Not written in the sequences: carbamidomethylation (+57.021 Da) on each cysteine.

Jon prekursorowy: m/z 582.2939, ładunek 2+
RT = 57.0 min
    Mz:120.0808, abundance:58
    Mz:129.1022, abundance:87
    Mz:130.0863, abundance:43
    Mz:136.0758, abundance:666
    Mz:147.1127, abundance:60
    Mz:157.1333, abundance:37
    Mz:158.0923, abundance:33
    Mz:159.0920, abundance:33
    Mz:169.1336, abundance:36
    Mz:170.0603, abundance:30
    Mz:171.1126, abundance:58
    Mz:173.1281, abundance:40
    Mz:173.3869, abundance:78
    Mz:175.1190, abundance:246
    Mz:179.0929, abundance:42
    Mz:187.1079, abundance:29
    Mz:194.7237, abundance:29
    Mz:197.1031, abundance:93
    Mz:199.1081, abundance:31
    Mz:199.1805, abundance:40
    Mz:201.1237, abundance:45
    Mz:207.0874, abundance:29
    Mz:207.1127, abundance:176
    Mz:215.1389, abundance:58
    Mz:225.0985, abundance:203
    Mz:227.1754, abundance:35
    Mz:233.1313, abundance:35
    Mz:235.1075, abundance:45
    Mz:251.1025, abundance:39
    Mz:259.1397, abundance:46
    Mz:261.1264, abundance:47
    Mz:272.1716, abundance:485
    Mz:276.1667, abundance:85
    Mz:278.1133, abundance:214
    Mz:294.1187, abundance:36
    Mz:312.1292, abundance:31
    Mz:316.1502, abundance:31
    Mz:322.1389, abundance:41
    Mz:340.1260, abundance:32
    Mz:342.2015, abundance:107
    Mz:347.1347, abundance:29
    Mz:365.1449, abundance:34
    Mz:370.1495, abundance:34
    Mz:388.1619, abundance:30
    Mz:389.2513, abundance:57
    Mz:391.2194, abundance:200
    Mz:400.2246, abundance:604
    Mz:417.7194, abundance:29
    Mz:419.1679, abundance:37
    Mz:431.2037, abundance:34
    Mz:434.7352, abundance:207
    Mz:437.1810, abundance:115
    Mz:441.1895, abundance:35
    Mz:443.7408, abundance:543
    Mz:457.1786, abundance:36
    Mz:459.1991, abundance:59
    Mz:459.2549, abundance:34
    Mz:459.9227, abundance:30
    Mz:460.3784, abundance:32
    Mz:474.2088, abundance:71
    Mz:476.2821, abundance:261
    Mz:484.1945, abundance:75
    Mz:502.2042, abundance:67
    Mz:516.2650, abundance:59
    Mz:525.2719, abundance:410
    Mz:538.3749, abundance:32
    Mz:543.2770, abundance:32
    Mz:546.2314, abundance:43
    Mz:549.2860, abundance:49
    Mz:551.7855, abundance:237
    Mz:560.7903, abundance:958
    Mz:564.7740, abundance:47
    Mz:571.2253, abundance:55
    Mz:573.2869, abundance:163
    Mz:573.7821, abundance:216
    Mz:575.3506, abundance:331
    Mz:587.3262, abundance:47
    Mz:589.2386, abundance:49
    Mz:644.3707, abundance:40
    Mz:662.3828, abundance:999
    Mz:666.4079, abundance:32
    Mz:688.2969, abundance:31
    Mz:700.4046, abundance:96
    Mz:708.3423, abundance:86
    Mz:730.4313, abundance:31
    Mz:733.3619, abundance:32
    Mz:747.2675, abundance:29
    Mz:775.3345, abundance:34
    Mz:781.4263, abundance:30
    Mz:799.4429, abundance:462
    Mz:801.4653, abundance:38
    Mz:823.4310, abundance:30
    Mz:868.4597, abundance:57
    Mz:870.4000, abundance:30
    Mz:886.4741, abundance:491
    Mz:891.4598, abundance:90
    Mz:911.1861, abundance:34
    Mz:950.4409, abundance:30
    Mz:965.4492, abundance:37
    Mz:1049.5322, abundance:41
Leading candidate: (+43.01)-AYSHSVSLTR - 85%
PTMs: carbamylation on the N-terminus
Chemical formula: C49H78N16O17
Mass error: +0.1 ppm
Explained intensity: 64%
Backbone bonds with an ion: 9 of 9
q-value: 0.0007
Neutral mass: 1162.573 Da
Peak annotations: 136.0758 = imm(Y), 158.0923 = y1-NH3, 173.1281 = int(SL-CO), 175.1190 = y1, 187.1079 = int(SV), 197.1031 = int(SH-CO), 201.1237 = int(SL), 207.0874 = int(SH-H2O), 215.1389 = int(LT), 225.0985 = int(SH), 251.1025 = int(YS), 259.1397 = y2-NH3, 276.1667 = y2, 278.1133 = b2, 294.1187 = int(SHS-H2O), 312.1292 = int(SHS), 347.1347 = b3-H2O, 365.1449 = b3, 370.1495 = int(YSH-H2O), 388.1619 = int(YSH), 389.2513 = y3, 391.2194 = y7-H2O^2+, 400.2246 = y7^2+, 434.7352 = y8-H2O^2+, 443.7408 = y8^2+, 459.2549 = y4-NH3, 474.2088 = a4, 476.2821 = y4, 484.1945 = b4-H2O, 502.2042 = b4, 516.2650 = y9-H2O^2+, 525.2719 = y9^2+, 571.2253 = b5-H2O, 573.2869 = precursor-H2O^2+, 573.7821 = precursor-NH3^2+, 575.3506 = y5, 589.2386 = b5, 644.3707 = y6-H2O, 662.3828 = y6, 775.3345 = b7, 781.4263 = y7-H2O, 799.4429 = y7, 868.4597 = y8-H2O, 886.4741 = y8, 1049.5322 = y9

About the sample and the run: Sample details: organism: human gut microbiota; material: fecal microbes (stool). Enzyme: trypsin. The instrument was Orbitrap Fusion, and the fragmentation method was HCD.